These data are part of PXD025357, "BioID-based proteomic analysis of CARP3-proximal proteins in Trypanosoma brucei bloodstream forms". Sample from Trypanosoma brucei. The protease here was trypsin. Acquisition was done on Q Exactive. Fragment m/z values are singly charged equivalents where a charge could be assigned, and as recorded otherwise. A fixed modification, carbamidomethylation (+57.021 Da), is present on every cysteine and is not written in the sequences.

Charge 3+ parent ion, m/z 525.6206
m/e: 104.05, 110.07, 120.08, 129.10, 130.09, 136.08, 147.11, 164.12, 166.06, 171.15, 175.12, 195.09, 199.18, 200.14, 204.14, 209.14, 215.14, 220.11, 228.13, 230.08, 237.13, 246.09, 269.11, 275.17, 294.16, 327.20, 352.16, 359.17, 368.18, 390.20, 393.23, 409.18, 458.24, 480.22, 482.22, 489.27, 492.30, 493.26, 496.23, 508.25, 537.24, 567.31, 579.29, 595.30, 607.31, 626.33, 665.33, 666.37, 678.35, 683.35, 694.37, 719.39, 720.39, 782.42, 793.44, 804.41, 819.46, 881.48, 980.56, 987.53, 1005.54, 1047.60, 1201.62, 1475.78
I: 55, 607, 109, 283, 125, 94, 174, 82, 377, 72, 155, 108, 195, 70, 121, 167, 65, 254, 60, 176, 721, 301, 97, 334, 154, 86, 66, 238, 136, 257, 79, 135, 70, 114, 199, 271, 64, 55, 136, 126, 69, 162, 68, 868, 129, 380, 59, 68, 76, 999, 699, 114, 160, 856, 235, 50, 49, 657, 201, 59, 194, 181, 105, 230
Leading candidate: VHMNLVVVGHVDAGK (prob. 0.99)
Modified residues: none
Precursor mass error: +0.1 ppm
Intensity explained: 76%
Cleavages seen: 14 of 14
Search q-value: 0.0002
From protein: Elongation factor 1-alpha 1 (TEF1, P86934)
Measured neutral mass: 1573.840 Da
Residues the ladder does not order: none
Explained peaks:
* 683.35 = y7
* 595.30 = b5
* 782.42 = y8
* 237.13 = b2
* 694.37 = b6
* 881.48 = y9
* 110.07 = H immonium
* 626.33 = y6
* 275.17 = y3
* 246.09 = internal MN
* 129.10 = y1-H2O
* 489.27 = y5
* 390.20 = y4
* 359.17 = internal MNL
* 793.44 = b7
* 1475.78 = y14
* 980.56 = y10
* 482.22 = b4
* 147.11 = y1
* 209.14 = a2
* 567.31 = a5
* 294.16 = internal VGH
* 368.18 = b3
* 496.23 = internal HMNL
* 409.18 = internal GHVD
* 130.09 = y1-NH3
* 204.14 = y2
* 195.09 = internal GH
* 269.11 = internal HM
* 327.20 = internal NLV
* 393.23 = internal VVGH
* 200.14 = internal NL-CO
* 458.24 = internal MNLV
* 352.16 = internal HVD
* 228.13 = internal NL
* 665.33 = y7-H2O
* 104.05 = M immonium